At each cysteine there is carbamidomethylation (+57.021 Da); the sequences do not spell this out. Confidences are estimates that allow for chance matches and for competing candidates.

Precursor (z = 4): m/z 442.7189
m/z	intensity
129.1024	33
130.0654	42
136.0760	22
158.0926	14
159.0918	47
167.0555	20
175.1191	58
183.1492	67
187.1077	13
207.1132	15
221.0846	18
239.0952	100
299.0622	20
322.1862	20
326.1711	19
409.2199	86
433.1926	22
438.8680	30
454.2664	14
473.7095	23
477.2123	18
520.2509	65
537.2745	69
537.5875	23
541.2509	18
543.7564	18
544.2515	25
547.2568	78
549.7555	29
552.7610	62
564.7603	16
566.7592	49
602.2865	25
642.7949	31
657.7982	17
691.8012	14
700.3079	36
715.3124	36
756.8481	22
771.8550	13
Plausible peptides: no peptide assigned
Observed mass: 1766.846 Da

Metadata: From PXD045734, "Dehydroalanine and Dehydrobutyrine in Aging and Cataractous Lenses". Species: Homo sapiens. Recorded for this sample: material: lens fiber cells; extract: urea-insoluble fraction; lens region: inner nucleus. Proteins were subjected to digestion with trypsin. Acquired on Q Exactive with HCD.